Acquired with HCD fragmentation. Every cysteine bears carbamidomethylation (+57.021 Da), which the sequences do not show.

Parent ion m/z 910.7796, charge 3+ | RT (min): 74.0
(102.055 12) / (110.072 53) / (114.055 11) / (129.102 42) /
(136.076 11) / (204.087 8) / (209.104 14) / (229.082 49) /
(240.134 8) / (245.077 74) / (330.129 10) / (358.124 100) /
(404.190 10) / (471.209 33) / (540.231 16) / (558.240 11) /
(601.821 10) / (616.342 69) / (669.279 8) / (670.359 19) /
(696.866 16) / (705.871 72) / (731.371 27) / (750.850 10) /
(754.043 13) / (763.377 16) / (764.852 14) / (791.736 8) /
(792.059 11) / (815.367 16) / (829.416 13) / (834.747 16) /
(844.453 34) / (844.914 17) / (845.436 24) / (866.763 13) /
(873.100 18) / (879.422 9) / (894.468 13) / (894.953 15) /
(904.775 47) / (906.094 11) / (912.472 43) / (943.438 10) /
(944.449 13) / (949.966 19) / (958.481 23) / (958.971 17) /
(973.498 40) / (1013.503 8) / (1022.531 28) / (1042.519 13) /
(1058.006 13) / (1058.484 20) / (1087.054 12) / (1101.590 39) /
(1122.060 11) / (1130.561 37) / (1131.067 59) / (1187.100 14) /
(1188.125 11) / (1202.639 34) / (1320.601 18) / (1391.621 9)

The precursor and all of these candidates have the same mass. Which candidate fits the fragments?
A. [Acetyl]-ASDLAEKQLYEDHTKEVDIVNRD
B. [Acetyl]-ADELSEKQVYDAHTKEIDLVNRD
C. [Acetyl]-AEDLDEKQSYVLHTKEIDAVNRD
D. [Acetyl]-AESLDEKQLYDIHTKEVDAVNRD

Choice B ([Acetyl]-ADELSEKQVYDAHTKEIDLVNRD). Ion matches (b and y): 5 for A, 30 for B, 9 for C and 9 for D.

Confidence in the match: secure, 99%
Annotated peaks: 358.12 = b3, 245.08 = internal-DE, 705.87 = y12^2, 616.34 = y5, 1131.07 = y19^2 iso1, 110.07 = H immonium, 229.08 = b2, 904.78 = prec-H2O^3, 973.50 = y8, 1101.59 = y9, 1130.56 = y19^2, 844.45 = y7, 1202.64 = y10, 471.21 = b4, 1022.53 = y17^2, 731.37 = y6, 958.48 = y16^2, 949.97 = y16-NH3^2, 670.36 = y11^2, 1320.60 = b11, 873.10 = y22^3, 844.91 = y14^2, 815.37 = b7, 540.23 = b5-H2O, 763.38 = y13^2, 696.87 = y12-H2O^2, 209.10 = internal-AH, 1187.10 = y20^2, 764.85 = b13^2, 1042.52 = b9, 1058.01 = b18^2, 102.06 = E immonium, 1087.05 = y18^2, 1122.06 = y19-NH3^2, 136.08 = Y immonium, 558.24 = b5, 114.06 = b1, 601.82 = y10^2, 943.44 = b8, 330.13 = a3, 404.19 = y3, 879.42 = b15^2, 1391.62 = b12, 669.28 = b6-H2O, 791.74 = y20^3